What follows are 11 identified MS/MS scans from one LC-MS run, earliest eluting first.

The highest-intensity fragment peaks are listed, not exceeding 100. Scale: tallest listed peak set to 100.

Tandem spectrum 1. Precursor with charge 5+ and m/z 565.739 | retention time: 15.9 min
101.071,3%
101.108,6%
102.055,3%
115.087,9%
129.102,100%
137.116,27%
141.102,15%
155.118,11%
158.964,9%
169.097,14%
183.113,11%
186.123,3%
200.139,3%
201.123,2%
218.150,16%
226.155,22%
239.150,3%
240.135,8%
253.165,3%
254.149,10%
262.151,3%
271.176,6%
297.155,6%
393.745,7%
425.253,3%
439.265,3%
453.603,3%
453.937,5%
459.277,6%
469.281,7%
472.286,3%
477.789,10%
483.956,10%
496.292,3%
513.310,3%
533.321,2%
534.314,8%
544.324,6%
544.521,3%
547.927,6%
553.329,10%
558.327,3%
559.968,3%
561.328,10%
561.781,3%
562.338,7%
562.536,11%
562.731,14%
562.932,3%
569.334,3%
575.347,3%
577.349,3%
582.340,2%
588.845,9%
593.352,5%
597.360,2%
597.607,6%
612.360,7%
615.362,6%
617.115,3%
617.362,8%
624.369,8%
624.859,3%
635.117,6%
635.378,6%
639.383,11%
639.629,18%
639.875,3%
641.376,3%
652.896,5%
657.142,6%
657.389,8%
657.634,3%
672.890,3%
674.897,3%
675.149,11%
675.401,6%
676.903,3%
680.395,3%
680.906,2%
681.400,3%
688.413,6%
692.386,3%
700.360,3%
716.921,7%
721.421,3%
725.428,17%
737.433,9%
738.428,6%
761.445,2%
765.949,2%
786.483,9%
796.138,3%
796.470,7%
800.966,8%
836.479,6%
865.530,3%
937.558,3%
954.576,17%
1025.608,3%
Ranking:
* KAAPAPKAQKGQKAPAQKAPAPKASGKKA, 0.99
Peaks accounted for: 218.15: y2 | 561.33: y6 | 786.48: y8 | 393.75: y8 2+ | 954.58: y10 | 477.79: y10 2+ | 1025.61: y11 | 513.31: y11 2+ | 577.35: y12 2+ | 676.90: y14 2+ | 725.43: y15 2+ | 483.96: y15 3+ | 796.14: y24 3+ | 200.14: b2 | 271.18: b3 | 439.27: b5 | 588.85: b12 2+ | 652.90: b13 2+ | 688.41: b14 2+ | 459.28: b14 3+ | 836.48: b17 2+ | 624.37: b19 3+ | 680.40: b21 3+ | 201.12: y2-NH3 | 472.29: y5-H2O | 469.28: y10-NH3 2+ | 716.92: y15-NH3 2+ | 183.11: b2-NH3 | 253.17: b3-H2O | 254.15: b3-NH3 | 101.11: a1 | 562.34: precursor-NH3 5+ | 240.14: int(AAP) | 297.16: int(PAQ) | 425.25: int(PKAQ) | 101.07: imm. Q | 562.54: precursor-NH3 5+ isotope | 562.73: precursor-NH3 5+ 2nd isotope | 562.93: precursor-NH3 5+ 3rd isotope | 796.47: y24 3+ isotope

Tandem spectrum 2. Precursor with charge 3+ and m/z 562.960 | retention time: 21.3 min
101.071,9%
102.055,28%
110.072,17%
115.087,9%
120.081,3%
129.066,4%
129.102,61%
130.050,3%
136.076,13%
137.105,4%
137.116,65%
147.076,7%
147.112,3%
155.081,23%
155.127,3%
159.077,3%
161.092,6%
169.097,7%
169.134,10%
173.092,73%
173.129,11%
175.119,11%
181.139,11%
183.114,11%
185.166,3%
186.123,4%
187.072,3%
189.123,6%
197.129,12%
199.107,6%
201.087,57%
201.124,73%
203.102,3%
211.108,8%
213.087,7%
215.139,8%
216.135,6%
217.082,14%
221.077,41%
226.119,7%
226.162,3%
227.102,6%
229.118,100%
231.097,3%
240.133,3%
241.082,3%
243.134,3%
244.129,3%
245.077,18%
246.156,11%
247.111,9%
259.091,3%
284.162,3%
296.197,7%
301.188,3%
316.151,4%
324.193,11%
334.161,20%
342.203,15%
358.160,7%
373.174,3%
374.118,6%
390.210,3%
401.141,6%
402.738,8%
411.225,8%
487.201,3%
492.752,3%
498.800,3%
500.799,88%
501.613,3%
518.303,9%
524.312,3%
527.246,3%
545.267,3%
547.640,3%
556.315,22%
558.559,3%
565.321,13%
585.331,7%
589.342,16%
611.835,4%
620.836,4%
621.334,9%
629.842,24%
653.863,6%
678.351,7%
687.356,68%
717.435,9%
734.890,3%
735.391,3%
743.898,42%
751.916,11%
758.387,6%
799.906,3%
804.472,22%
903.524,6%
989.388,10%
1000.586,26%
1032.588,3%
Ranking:
* AEIDEEPVSKAKQSR, 0.99
Peaks accounted for: 175.12: y1 | 390.21: y3 | 518.30: y4 | 589.34: y5 | 717.44: y6 | 804.47: y7 | 402.74: y7 2+ | 1000.59: y9 | 500.80: y9 2+ | 565.32: y10 2+ | 629.84: y11 2+ | 687.36: y12 2+ | 743.90: y13 2+ | 201.09: b2 | 556.32: y10-H2O 2+ | 620.84: y11-H2O 2+ | 621.33: y11-NH3 2+ | 678.35: y12-H2O 2+ | 734.89: y13-H2O 2+ | 735.39: y13-NH3 2+ | 799.91: y14-NH3 2+ | 173.09: a2 | 284.16: int(PVS) | 358.16: int(EID) | 374.12: int(DEE) | 487.20: int(EIDE) | 101.07: imm. Q | 102.06: imm. E

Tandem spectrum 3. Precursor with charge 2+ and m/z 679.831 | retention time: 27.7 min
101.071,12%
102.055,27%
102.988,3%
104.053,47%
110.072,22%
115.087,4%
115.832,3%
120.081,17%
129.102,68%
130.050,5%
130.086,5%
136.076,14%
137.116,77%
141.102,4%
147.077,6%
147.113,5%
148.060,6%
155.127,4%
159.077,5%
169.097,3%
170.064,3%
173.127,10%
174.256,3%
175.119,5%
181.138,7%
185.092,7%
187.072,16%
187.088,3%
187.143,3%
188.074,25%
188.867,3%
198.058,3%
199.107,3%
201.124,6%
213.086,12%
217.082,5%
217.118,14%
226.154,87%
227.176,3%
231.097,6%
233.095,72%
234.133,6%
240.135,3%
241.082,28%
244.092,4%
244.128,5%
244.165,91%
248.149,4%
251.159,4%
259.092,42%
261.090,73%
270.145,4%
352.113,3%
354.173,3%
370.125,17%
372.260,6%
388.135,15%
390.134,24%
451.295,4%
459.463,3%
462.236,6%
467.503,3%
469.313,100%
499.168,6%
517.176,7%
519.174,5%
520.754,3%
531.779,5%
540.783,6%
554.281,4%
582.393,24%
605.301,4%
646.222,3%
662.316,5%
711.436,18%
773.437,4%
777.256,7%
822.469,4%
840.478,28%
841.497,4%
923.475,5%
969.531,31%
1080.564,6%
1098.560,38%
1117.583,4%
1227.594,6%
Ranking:
* MEEEEEIPKPK, 0.99
Peaks accounted for: 147.11: y1 | 244.17: y2 | 372.26: y3 | 469.31: y4 | 582.39: y5 | 711.44: y6 | 840.48: y7 | 969.53: y8 | 1098.56: y9 | 1227.59: y10 | 261.09: b2 | 390.13: b3 | 519.17: b4 | 777.26: b6 | 129.10: y1-H2O | 130.09: y1-NH3 | 226.15: y2-H2O | 822.47: y7-H2O | 1080.56: y9-H2O | 540.78: y9-H2O 2+ | 605.30: y10-H2O 2+ | 233.10: a2 | 231.10: int(EE-CO) | 241.08: int(EE-H2O) | 259.09: int(EE) | 370.13: int(EEE-H2O) | 388.14: int(EEE) | 517.18: int(EEEE) | 102.06: imm. E | 104.05: imm. M

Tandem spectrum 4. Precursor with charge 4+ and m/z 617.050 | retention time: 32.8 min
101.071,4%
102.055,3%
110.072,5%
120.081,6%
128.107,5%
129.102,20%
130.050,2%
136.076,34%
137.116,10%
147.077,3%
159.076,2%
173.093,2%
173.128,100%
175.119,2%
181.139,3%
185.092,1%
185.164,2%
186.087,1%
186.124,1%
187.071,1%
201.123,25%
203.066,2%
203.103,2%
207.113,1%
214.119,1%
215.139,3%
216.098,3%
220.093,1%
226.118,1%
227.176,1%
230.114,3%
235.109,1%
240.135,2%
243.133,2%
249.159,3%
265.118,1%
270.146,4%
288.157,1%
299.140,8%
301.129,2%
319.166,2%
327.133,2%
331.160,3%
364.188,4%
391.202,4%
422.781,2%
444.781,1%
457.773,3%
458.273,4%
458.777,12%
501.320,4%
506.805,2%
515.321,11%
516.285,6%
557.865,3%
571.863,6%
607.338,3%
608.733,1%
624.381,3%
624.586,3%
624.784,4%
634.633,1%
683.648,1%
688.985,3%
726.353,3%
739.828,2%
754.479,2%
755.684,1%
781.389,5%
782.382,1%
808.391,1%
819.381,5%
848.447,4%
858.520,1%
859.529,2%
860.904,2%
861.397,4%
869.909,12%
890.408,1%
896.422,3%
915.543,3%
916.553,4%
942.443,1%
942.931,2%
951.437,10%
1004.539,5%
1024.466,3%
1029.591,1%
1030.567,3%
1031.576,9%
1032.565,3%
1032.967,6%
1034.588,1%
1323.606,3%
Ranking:
* SISLYYTGEKGQNQDYRGGKNS, 0.99
Peaks accounted for: 220.09: y2 | 781.39: y7 | 391.20: y7 2+ | 896.42: y8 | 1024.47: y9 | 1323.61: y12 | 726.35: y13 2+ | 819.38: y15 2+ | 869.91: y16 2+ | 951.44: y17 2+ | 634.63: y17 3+ | 1032.97: y18 2+ | 688.99: y18 3+ | 755.68: y20 3+ | 201.12: b2 | 288.16: b3 | 203.07: y2-NH3 | 331.16: y3-NH3 | 624.78: y11-H2O 2+ | 860.90: y16-H2O 2+ | 861.40: y16-NH3 2+ | 942.44: y17-H2O 2+ | 942.93: y17-NH3 2+ | 270.15: b3-H2O | 173.13: a2 | 159.08: int(TG) | 186.09: int(GQ) | 186.12: int(KG) | 187.07: int(GE) | 265.12: int(YT) | 299.14: int(YY-CO) | 327.13: int(YY) | 364.19: int(SLY) | 101.07: imm. Q | 102.06: imm. E | 136.08: imm. Y

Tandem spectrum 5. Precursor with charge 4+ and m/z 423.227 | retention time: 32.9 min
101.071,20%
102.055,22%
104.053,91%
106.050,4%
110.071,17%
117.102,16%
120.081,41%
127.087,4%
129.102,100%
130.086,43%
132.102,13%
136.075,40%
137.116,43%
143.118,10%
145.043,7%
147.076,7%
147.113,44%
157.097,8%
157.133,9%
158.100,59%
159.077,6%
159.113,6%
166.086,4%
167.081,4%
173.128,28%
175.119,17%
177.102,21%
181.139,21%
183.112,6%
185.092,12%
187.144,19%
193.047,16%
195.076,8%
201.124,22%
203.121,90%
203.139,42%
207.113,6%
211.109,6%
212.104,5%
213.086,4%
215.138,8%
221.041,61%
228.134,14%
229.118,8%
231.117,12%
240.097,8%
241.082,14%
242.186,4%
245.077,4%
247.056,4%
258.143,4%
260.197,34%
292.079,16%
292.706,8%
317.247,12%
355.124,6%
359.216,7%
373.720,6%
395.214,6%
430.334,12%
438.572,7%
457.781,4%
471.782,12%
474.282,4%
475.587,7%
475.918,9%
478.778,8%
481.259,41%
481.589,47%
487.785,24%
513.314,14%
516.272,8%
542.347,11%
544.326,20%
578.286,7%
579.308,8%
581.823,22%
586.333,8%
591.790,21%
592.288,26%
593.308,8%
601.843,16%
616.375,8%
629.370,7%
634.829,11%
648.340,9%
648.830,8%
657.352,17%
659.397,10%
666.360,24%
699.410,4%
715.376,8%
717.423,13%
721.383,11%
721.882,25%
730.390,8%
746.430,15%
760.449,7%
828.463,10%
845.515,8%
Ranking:
* MVQEDLEKTRAELK, 0.99
Peaks accounted for: 147.11: y1 | 260.20: y2 | 616.38: y5 | 717.42: y6 | 359.22: y6 2+ | 845.52: y7 | 487.79: y8 2+ | 544.33: y9 2+ | 601.84: y10 2+ | 666.36: y11 2+ | 730.39: y12 2+ | 231.12: b2 | 129.10: y1-H2O | 130.09: y1-NH3 | 242.19: y2-H2O | 699.41: y6-H2O | 478.78: y8-H2O 2+ | 657.35: y11-H2O 2+ | 721.38: y12-H2O 2+ | 721.88: y12-NH3 2+ | 203.12: a2 | 101.07: imm. Q | 102.06: imm. E | 104.05: imm. M

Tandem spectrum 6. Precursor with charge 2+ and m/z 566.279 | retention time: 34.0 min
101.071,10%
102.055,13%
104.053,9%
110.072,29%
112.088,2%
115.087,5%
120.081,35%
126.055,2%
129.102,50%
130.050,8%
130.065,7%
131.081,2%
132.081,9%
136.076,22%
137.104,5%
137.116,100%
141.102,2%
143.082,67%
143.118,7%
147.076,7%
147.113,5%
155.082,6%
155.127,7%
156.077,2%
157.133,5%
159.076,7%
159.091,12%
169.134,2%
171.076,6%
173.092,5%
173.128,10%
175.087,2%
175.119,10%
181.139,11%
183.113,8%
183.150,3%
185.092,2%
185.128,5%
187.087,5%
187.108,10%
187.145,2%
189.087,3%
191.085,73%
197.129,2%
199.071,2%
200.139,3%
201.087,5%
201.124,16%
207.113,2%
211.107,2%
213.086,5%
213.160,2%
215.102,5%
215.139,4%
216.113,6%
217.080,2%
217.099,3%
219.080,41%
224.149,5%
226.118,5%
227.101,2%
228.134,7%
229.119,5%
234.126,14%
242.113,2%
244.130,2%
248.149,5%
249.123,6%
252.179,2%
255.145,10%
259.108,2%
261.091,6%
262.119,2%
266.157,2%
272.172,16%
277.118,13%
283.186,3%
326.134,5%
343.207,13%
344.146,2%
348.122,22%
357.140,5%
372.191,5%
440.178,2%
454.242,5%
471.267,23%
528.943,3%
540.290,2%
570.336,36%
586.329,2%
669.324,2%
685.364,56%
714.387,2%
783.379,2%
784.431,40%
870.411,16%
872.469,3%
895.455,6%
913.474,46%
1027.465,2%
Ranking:
* SMEVDVQAPR, 0.99
Peaks accounted for: 175.12: y1 | 272.17: y2 | 343.21: y3 | 471.27: y4 | 570.34: y5 | 685.36: y6 | 784.43: y7 | 913.47: y8 | 219.08: b2 | 348.12: b3 | 255.15: y2-NH3 | 454.24: y4-NH3 | 191.09: a2 | 326.13: int(EVD-H2O) | 344.15: int(EVD) | 101.07: imm. Q | 102.06: imm. E | 104.05: imm. M | 112.09: imm. R-NH3

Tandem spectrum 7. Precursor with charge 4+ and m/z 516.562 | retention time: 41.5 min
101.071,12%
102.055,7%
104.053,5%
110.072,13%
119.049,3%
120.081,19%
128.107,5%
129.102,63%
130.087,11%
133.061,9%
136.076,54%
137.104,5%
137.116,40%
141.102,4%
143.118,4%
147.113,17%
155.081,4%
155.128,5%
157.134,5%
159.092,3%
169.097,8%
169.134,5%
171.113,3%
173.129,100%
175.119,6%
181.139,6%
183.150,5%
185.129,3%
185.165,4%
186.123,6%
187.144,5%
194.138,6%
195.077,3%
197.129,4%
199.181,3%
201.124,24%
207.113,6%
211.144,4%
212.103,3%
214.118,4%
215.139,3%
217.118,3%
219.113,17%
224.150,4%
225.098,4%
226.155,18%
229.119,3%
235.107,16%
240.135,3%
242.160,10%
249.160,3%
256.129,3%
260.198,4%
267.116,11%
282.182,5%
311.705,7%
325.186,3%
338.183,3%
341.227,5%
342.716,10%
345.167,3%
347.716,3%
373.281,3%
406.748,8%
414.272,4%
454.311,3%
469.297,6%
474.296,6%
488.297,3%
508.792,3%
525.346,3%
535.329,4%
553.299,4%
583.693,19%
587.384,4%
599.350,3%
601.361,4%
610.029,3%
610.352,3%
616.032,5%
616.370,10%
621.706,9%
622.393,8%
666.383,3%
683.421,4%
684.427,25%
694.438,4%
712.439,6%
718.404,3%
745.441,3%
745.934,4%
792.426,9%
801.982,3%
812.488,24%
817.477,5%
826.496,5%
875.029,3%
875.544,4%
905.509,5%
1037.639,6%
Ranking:
* TVNPGTKSKLPKPVQDLIK, 0.99
Peaks accounted for: 147.11: y1 | 260.20: y2 | 373.28: y3 | 187.14: y3 2+ | 616.37: y5 | 812.49: y7 | 406.75: y7 2+ | 1037.64: y9 | 683.42: y12 2+ | 875.03: y16 2+ | 583.69: y16 3+ | 621.71: y17 3+ | 201.12: b2 | 129.10: y1-H2O | 130.09: y1-NH3 | 666.38: b13-NH3 2+ | 173.13: a2 | 256.13: int(PGT) | 325.19: int(PVQ) | 553.30: int(PVQDL) | 599.35: int(PGTKSK) | 101.07: imm. Q

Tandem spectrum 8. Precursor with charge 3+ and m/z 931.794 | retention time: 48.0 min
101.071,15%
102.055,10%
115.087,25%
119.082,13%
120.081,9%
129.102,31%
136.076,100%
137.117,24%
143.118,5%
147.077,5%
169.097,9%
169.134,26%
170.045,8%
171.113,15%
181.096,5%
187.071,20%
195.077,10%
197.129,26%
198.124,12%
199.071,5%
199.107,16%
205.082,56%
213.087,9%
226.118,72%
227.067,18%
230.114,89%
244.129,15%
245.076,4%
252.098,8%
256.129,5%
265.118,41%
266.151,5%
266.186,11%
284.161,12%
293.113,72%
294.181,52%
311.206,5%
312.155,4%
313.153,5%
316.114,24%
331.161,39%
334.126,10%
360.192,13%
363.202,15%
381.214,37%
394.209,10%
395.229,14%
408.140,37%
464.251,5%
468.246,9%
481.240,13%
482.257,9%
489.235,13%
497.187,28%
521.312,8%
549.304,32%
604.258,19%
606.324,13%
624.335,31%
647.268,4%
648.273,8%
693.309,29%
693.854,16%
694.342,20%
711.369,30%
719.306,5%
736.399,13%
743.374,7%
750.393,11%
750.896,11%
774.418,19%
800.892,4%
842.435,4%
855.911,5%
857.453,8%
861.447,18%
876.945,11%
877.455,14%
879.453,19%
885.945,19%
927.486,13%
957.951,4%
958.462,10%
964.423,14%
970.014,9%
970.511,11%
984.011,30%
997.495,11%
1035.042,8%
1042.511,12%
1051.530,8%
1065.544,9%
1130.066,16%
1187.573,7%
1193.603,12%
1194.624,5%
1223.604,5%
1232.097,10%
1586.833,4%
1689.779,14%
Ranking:
* TQTPPVSPAPQPTEERLPSSPVYEDA, 0.90
Peaks accounted for: 205.08: y2 | 334.13: y3 | 497.19: y4 | 693.31: y6 | 964.42: y9 | 1689.78: y15 | 957.95: y17 2+ | 1232.10: y23 2+ | 230.11: b2 | 331.16: b3 | 624.34: b6 | 711.37: b7 | 879.45: b9 | 187.07: y2-H2O | 316.11: y3-H2O | 1223.60: y23-NH3 2+ | 213.09: b2-NH3 | 313.15: b3-H2O | 606.32: b6-H2O | 694.34: b7-NH3 | 861.45: b9-H2O | 1042.51: b20-NH3 2+ | 256.13: int(SPA) | 266.15: int(PAP) | 284.16: int(PVS) | 294.18: int(PPV) | 360.19: int(PVY) | 381.21: int(PPVS) | 394.21: int(PAPQ) | 395.23: int(TPPV) | 408.14: int(YED) | 468.25: int(PSSPV) | 489.24: int(PVYE) | 549.30: int(PPVSPA) | 604.26: int(PVYED) | 101.07: imm. Q | 102.06: imm. E | 136.08: imm. Y

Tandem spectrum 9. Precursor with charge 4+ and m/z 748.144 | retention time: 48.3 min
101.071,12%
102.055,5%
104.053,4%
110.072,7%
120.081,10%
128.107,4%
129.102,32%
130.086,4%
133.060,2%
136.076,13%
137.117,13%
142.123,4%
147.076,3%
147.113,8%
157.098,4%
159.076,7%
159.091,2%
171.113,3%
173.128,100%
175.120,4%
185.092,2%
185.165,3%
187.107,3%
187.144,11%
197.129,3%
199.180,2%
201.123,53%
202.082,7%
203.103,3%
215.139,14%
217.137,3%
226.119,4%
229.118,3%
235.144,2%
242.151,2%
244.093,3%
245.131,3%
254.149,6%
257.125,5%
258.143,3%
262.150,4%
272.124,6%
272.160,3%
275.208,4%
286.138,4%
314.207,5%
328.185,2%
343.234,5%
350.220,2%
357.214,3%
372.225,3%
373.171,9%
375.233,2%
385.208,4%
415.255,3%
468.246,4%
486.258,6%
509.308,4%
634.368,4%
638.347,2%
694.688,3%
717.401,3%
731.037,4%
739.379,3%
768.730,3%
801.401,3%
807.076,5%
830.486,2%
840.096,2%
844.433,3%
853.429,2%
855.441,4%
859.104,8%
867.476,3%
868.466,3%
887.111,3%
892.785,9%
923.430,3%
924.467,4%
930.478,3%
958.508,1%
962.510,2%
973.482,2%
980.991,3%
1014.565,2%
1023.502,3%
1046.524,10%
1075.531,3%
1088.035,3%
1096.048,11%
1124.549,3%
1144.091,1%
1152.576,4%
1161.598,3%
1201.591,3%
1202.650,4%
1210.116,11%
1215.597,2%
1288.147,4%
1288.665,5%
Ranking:
* TVITGVDIVMNHHLQETSFTKEAYKK, 0.99
Peaks accounted for: 147.11: y1 | 275.21: y2 | 509.31: y4 | 638.35: y5 | 1014.57: y8 | 1202.65: y10 | 855.44: y14 2+ | 980.99: y16 2+ | 1046.52: y17 2+ | 1096.05: y18 2+ | 731.04: y18 3+ | 1152.58: y19 2+ | 768.73: y19 3+ | 1210.12: y20 2+ | 807.08: y20 3+ | 840.10: y21 3+ | 1288.15: y22 2+ | 859.10: y22 3+ | 892.79: y23 3+ | 930.48: y24 3+ | 201.12: b2 | 314.21: b3 | 415.26: b4 | 129.10: y1-H2O | 130.09: y1-NH3 | 1144.09: y19-NH3 2+ | 1201.59: y20-NH3 2+ | 173.13: a2 | 157.10: int(GV) | 159.08: int(TG) | 187.14: int(IT-CO) | 197.13: int(IT-H2O) | 215.14: int(IT) | 229.12: int(DI) | 242.15: int(LQ) | 254.15: int(ITG-H2O) | 258.14: int(KE) | 272.12: int(GVD) | 272.16: int(ITG) | 328.19: int(VDI) | 373.17: int(TGVD) | 385.21: int(GVDI) | 101.07: imm. Q | 102.06: imm. E | 104.05: imm. M | 110.07: imm. H | 120.08: imm. F | 136.08: imm. Y

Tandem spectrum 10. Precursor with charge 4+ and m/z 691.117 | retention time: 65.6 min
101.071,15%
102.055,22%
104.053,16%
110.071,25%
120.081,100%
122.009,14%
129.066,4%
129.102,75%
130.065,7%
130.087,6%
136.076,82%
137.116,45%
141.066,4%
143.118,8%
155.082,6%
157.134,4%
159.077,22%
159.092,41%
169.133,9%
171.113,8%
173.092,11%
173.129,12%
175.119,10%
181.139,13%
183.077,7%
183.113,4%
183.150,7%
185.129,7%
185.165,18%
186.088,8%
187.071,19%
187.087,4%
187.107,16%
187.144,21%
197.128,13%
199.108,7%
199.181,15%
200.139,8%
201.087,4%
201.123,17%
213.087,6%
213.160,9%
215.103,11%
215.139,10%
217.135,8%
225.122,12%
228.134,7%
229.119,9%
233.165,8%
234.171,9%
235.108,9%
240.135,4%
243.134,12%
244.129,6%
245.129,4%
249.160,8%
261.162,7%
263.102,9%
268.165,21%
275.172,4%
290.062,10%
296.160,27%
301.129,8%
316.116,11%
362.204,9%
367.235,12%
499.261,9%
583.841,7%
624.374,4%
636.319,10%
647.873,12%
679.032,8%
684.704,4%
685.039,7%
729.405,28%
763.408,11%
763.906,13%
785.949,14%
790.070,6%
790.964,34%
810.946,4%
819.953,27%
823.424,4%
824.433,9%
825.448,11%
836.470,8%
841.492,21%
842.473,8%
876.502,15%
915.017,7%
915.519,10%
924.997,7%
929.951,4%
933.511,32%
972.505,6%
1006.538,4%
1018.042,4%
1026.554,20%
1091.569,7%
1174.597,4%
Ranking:
* [Gln->pyro-Glu]-QAIVDAEWNILYDKLEKIHHSGAK, 0.99
Peaks accounted for: 275.17: y3 | 362.20: y4 | 499.26: y5 | 636.32: y6 | 1006.54: y9 | 624.37: y11 2+ | 763.41: y13 2+ | 819.95: y14 2+ | 876.50: y15 2+ | 933.51: y16 2+ | 1026.55: y17 2+ | 684.70: y17 3+ | 183.08: b2 | 296.16: b3 | 129.10: y1-H2O | 130.09: y1-NH3 | 200.14: y2-H2O | 201.12: y2-NH3 | 173.09: y4-NH3 2+ | 810.95: y14-H2O 2+ | 925.00: y16-NH3 2+ | 1018.04: y17-NH3 2+ | 155.08: a2 | 268.17: a3 | 316.12: int(DAE) | 101.07: imm. Q | 102.06: imm. E | 110.07: imm. H | 136.08: imm. Y | 159.09: imm. W | 685.04: y17 3+ isotope | 763.91: y13 2+ isotope

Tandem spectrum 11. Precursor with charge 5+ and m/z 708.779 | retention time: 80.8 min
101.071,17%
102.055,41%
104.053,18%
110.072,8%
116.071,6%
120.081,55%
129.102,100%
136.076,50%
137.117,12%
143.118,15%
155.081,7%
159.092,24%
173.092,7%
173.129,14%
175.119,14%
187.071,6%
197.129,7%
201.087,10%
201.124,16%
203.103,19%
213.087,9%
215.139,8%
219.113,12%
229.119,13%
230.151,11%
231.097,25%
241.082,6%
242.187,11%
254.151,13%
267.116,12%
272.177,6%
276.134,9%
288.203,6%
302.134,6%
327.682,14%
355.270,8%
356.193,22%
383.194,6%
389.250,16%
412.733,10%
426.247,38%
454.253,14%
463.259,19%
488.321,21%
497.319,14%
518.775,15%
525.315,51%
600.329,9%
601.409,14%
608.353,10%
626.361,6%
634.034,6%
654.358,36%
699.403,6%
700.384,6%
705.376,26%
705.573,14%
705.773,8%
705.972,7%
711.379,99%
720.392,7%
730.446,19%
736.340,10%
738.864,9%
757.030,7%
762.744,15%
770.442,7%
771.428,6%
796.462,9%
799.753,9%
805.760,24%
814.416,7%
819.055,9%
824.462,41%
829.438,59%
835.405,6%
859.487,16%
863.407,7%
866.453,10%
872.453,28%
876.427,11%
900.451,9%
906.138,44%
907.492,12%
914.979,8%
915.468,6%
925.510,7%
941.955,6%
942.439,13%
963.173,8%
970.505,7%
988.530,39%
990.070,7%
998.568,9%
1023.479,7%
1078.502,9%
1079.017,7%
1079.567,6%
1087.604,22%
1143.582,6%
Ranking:
* RTPAVEGLTEAEEEELRAELTKVEEEIVTLR, 0.99
Peaks accounted for: 175.12: y1 | 288.20: y2 | 389.25: y3 | 488.32: y4 | 601.41: y5 | 730.45: y6 | 859.49: y7 | 988.53: y8 | 1087.60: y9 | 608.35: y10 2+ | 762.74: y19 3+ | 805.76: y20 3+ | 829.44: y21 3+ | 872.45: y22 3+ | 906.14: y23 3+ | 426.25: b4 | 525.32: b5 | 654.36: b6 | 327.68: b6 2+ | 711.38: b7 | 356.19: b7 2+ | 824.46: b8 | 412.73: b8 2+ | 925.51: b9 | 463.26: b9 2+ | 771.43: y13-NH3 2+ | 907.49: b9-H2O | 454.25: b9-H2O 2+ | 518.78: b10-H2O 2+ | 497.32: a5 | 626.36: a6 | 705.38: precursor-NH3 5+ | 173.09: int(EA-CO) | 173.13: int(VT-CO) | 187.07: int(EG) | 197.13: int(LT-H2O) | 201.09: int(EA) | 201.12: int(VT) | 203.10: int(TE-CO) | 213.09: int(TE-H2O) | 215.14: int(LT) | 229.12: int(VE) | 230.15: int(TK) | 231.10: int(TE) | 302.13: int(TEA) | 102.06: imm. E | 705.57: precursor-NH3 5+ isotope | 705.77: precursor-NH3 5+ 2nd isotope | 705.97: precursor-NH3 5+ 3rd isotope

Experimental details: In terms of species, the sample is from Homo sapiens. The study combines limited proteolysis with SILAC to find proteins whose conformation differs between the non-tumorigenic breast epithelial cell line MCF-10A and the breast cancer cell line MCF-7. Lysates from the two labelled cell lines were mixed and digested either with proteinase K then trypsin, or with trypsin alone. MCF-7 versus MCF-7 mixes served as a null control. SILAC-labelled cell lysates mixed, limited proteolysis with proteinase K followed by trypsin (double digestion) or trypsin only (single digestion); bottom-up LC-MS/MS on a Q Exactive, three technical injections per biological replicate. Sample conditions: material: cell lysate; method: SILAC, Q Exactive; silac pair: MCF-10A vs MCF-7. The method of fragmentation was HCD.